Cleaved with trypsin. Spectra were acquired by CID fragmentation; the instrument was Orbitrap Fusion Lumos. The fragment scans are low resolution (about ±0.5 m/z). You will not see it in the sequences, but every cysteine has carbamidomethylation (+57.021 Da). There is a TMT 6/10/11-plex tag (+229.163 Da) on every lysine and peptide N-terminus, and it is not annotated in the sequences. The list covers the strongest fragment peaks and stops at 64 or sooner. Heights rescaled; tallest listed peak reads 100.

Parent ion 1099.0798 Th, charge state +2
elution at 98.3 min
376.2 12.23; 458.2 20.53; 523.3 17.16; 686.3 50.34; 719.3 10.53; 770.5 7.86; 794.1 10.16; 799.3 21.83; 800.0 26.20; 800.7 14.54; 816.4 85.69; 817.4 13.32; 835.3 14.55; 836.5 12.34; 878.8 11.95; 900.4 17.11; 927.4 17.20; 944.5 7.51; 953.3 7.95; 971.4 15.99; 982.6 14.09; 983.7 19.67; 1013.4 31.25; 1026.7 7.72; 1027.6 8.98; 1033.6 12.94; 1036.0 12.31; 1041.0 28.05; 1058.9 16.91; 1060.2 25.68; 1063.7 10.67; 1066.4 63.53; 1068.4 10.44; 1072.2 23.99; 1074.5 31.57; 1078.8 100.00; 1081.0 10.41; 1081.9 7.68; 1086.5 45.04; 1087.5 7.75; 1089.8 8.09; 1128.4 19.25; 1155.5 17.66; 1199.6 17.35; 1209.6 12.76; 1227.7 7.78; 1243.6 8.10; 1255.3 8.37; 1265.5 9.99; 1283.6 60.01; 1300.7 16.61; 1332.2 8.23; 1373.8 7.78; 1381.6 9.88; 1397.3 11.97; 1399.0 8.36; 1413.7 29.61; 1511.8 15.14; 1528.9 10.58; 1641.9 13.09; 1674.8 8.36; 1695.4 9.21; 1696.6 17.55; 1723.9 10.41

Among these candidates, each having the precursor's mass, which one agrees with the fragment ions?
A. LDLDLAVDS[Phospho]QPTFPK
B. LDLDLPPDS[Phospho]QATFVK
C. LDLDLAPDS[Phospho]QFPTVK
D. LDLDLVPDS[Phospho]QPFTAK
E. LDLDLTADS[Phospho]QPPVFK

Choice E (LDLDLTADS[Phospho]QPPVFK).

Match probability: 99%
Marked peaks:
m/z 376.2: y1
m/z 523.3: y2
m/z 719.3: y4
m/z 816.4: y5
m/z 944.5: y6
m/z 1511.8: y11
m/z 458.2: b2
m/z 686.3: b4
m/z 799.3: b5
m/z 900.4: b6
m/z 971.4: b7
m/z 1086.5: b8
m/z 1381.6: b10
m/z 1674.8: b13
m/z 1013.4: y7-H3PO4
m/z 1199.6: y9-H3PO4
m/z 1300.7: y10-H3PO4
m/z 1413.7: y11-H3PO4
m/z 1641.9: y13-H3PO4
m/z 953.3: b7-H2O
m/z 1068.4: b8-H2O
m/z 1155.5: b9-H3PO4
m/z 1283.6: b10-H3PO4
m/z 1723.9: b14-H3PO4
m/z 1089.8: precursor-H2O(2+)
m/z 817.4: y5+i
m/z 1087.5: b8+i